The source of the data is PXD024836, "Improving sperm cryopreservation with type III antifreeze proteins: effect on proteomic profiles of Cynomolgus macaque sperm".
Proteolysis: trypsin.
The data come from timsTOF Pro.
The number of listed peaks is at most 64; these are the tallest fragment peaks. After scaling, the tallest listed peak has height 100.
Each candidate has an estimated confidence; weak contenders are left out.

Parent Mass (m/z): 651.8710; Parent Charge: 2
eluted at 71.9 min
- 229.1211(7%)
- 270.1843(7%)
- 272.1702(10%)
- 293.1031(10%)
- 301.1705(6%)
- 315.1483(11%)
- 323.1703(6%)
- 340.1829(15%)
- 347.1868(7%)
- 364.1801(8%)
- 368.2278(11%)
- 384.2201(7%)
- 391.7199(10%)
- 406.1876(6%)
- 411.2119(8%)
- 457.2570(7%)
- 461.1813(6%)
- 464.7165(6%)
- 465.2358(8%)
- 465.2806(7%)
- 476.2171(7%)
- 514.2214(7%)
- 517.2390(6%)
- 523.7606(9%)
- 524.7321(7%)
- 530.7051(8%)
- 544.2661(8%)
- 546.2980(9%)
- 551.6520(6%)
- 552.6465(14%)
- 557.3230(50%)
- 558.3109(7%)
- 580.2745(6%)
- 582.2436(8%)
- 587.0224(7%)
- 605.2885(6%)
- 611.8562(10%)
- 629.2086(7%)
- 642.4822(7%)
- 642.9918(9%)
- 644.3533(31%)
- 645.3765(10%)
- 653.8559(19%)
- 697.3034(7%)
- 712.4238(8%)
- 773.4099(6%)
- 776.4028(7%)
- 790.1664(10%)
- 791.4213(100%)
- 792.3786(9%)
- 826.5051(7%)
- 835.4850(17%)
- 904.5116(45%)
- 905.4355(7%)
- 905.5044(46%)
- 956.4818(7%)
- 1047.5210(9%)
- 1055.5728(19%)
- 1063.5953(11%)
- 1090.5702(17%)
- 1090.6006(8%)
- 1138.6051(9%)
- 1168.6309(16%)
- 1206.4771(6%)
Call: VLWIFSPIEAK
Confidence in the match: firm
Calculated mass: 1301.7384 Da | Precursor mass error: -8.4 ppm | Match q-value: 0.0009 | Measured neutral mass: 1301.727 Da | Order not fixed by the main ion series: V1-L2, P7-I8, E9-K11
What each peak is: 340.1829 [internal PIE], 347.1868 [y3], 557.3230 [y5], 644.3533 [y6], 773.4099 [y7-H2O], 791.4213 [y7], 904.5116 [y8], 1090.6006 [y9], 1138.6051 [b10-H2O]